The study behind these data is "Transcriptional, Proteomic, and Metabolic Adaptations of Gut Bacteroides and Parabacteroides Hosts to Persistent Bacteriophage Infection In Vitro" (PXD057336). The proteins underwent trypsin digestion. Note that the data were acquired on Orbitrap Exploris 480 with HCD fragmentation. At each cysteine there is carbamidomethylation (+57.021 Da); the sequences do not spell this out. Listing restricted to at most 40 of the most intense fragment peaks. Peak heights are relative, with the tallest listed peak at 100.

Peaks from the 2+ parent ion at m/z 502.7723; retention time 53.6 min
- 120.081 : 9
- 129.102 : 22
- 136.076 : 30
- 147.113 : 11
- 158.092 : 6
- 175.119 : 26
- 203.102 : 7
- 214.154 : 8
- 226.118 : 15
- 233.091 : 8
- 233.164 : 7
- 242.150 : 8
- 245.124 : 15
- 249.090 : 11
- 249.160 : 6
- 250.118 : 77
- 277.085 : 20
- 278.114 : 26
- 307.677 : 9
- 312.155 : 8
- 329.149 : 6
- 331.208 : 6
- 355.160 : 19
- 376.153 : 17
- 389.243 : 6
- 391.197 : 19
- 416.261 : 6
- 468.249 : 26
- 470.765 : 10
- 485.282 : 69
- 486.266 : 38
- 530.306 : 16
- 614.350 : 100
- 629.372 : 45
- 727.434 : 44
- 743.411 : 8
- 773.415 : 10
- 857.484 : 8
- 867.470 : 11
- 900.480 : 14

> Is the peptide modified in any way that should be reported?
None.

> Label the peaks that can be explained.
147.113 y1
389.243 y3
614.350 y5
307.677 y5(2+)
727.434 y6
278.114 b2
391.197 b3
129.102 y1-H2O
250.118 a2
355.160 int(PQE)
136.076 Imm-Y

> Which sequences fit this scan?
{"NYLPQELK": "strong, 95%"}
Probably co-isolated: M[Oxidation]EVVNALGR [z=2] - y1 175.119, b2 277.085, b3 376.153, y4 416.261, y5 530.306, y6 629.372, y8 857.484